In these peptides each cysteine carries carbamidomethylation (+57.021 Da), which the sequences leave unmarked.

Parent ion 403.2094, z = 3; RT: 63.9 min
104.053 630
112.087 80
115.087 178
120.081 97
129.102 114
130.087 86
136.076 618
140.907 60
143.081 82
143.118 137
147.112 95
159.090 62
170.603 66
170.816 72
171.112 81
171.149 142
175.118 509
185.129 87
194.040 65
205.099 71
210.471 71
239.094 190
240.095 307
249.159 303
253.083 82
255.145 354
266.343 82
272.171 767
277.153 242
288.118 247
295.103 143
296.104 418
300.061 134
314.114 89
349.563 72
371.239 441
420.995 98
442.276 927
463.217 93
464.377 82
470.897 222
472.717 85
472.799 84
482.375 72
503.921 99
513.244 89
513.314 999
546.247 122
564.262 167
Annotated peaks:
- 175.118: y1 +R
- 272.171: y2 +P
- 371.239: y3 +V
- 442.276: y4 +A
- 513.314: y5 +A
- 277.153: b2 +YL
- 463.217: b4 +AD
- 564.262: b5 +T
- 255.145: y2-17
- 249.159: a2
- 115.087: AA-28 internal
- 143.081: AA internal
- 143.118: AV-28 internal
- 171.112: AV internal
- 185.129: LA internal
- 288.118: ADT internal
- 104.053: imm M
- 112.087: imm R-17
- 136.076: imm Y
Best candidate: YLADTMAAVPR - 99%
Precursor error: -0.3 ppm | Explained intensity: 67% | Bond coverage: 8 of 10 | Precursor neutral mass: 1206.606 Da | Residues the ladder does not order: Y1-L2, A3-D4

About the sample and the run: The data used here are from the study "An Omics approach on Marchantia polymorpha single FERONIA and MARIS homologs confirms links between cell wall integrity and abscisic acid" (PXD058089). The origin of the sample is Marchantia polymorpha. Recorded for this sample: run type: fraction series; material: thallus with rhizoids; pooled conditions: Tak-1, Tak-2, Mpfer-1, Mpmri-1; extract: strong cation exchange fractionation; fraction: SCX fraction 5. The protein sample was treated with trypsin for digestion. The mass spectrometer used was Q Exactive Plus, with HCD as the fragmentation method.